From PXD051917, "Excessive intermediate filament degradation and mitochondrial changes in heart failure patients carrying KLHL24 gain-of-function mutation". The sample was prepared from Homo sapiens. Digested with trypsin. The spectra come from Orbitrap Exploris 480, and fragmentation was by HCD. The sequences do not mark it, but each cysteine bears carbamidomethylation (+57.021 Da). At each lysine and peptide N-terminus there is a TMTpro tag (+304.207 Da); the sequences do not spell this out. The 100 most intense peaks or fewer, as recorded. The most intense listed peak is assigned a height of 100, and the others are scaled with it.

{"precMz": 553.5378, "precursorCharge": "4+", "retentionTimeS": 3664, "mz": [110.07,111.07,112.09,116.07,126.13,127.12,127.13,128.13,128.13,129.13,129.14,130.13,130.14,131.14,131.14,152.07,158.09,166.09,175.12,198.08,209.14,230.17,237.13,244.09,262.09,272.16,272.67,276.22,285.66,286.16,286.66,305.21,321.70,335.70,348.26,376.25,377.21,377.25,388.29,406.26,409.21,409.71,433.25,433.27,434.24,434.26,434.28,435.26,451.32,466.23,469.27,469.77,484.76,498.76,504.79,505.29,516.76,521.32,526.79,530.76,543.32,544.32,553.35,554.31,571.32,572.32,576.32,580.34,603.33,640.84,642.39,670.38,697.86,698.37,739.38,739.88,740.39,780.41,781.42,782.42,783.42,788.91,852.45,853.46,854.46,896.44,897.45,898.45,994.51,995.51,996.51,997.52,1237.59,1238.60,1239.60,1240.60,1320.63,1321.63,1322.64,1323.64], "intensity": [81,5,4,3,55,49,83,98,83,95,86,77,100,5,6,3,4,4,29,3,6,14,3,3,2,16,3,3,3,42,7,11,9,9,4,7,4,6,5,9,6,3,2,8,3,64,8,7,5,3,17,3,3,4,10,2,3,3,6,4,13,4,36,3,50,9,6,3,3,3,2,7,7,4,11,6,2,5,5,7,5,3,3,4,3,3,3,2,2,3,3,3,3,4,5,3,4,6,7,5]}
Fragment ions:
* 175.12 = y1 +R
* 469.27 = y5²⁺
* 526.79 = y6²⁺ +D
* 576.32 = y7²⁺ +V
* 640.84 = y8²⁺ +E
* 697.86 = y9²⁺ +N
* 434.26 = b1 +E
* 571.32 = b2 +H
* 286.16 = b2²⁺
* 670.38 = b3 +V
* 335.70 = b3²⁺
* 409.21 = b4²⁺ +M[Oxidation]
* 466.23 = b5²⁺ +N
* 530.76 = b6²⁺ +E
* 158.09 = y1-NH3
* 406.26 = a1
* 543.32 = a2
* 642.39 = a3
* 209.14 = int. HV-CO
* 237.13 = int. HV
* 244.09 = int. NE
* 262.09 = int. M[Oxidation]N
* 110.07 = H immonium
* 112.09 = R-NH3 immonium
* 305.21 = cleaved tag
* 126.13 = reporter
* 127.12 = reporter
* 127.13 = reporter
* 128.13 = reporter
* 128.13 = reporter
* 129.13 = reporter
* 129.14 = reporter
* 130.13 = reporter
* 130.14 = reporter
* 131.14 = reporter
* 131.14 = reporter
* 111.07 = H immonium+i
* 286.66 = b2²⁺+i
* 409.71 = b4²⁺+i
* 435.26 = b1+i
* 469.77 = y5²⁺+i
* 544.32 = a2+i
* 572.32 = b2+i
* 698.37 = y9²⁺+i
Interpretation: EHVM[Oxidation]NEVDTNKDR - confident, 99%
Mods: oxidation on M4
Calculated mass: 2210.1247 Da
Precursor mass error: -1.2 ppm
Matched intensity: 80%
Cleavages seen: 9 of 12
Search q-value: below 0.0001
Source protein: Nucleobindin-2 (NUCB2, P80303)
Position in protein: 299-311
Taxon: Homo sapiens
Observed mass: 2210.122 Da
Order taken from the database: T9-D12